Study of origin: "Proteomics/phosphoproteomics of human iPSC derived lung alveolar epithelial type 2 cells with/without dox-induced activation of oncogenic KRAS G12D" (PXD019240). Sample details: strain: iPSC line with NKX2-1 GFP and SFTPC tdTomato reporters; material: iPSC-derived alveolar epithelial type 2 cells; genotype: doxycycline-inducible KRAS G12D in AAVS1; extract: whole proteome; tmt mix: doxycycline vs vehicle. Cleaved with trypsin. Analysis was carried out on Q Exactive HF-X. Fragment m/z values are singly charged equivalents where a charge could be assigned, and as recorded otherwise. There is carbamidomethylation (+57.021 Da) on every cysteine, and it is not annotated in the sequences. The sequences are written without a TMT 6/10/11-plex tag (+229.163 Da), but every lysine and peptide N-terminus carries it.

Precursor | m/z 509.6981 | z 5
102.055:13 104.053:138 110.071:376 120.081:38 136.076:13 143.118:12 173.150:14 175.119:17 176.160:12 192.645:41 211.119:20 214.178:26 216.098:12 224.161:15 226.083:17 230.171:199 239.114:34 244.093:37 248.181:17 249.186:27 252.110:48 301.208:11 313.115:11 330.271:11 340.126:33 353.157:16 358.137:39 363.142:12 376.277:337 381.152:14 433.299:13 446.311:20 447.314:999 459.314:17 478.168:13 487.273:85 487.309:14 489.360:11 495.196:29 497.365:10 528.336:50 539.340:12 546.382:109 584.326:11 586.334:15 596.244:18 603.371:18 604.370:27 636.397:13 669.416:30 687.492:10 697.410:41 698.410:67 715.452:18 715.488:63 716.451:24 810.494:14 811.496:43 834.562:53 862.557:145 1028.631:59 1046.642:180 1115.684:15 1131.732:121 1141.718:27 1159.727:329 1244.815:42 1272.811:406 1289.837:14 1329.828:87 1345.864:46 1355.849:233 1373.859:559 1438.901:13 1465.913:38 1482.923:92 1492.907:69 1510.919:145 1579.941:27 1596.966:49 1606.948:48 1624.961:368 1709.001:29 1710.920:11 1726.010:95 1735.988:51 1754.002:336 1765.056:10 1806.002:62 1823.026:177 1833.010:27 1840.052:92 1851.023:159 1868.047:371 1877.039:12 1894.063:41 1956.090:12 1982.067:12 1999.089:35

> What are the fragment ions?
[(376.277, "y1"), (447.314, "y2"), (224.161, "y2^2+"), (546.382, "y3"), (301.208, "b1"), (715.488, "b3"), (862.557, "b4"), (1046.642, "b6"), (1159.727, "b7"), (1272.811, "b8"), (1373.859, "b9"), (1510.919, "b10"), (1624.961, "b11"), (1754.002, "b12"), (1868.047, "b13"), (1999.089, "b14"), (1028.631, "b6-18"), (1141.718, "b7-18"), (1355.849, "b9-18"), (1492.907, "b10-18"), (1606.948, "b11-18"), (1735.988, "b12-18"), (1851.023, "b13-17"), (1982.067, "b14-17"), (687.492, "a3"), (834.562, "a4"), (1131.732, "a7"), (1244.815, "a8"), (1345.864, "a9"), (1482.923, "a10"), (1596.966, "a11"), (1726.010, "a12"), (1840.052, "a13"), (211.119, "internal TH-28"), (216.098, "internal NE-28"), (226.083, "internal NE-18"), (239.114, "internal TH"), (244.093, "internal NE"), (252.110, "internal HN"), (340.126, "internal NEN-18"), (353.157, "internal THN"), (358.137, "internal NEN"), (363.142, "internal HNE-18"), (381.152, "internal HNE"), (495.196, "internal HNEN"), (102.055, "Imm-E"), (104.053, "Imm-M"), (110.071, "Imm-H"), (120.081, "Imm-F"), (230.171, "cleaved tag")]

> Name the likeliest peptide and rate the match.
{"AGKFPSLLTHNENMVAK": "99%"}

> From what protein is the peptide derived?
Large ribosomal subunit protein uL1 (RPL10A, P62906), residues 131 to 147.

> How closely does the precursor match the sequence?
With a calculated m/z of 509.6973, the error comes to +1.5 ppm.

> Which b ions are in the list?
b1, b3, b4, b6, b7, b8, b9, b10, b11, b12, b13 and b14.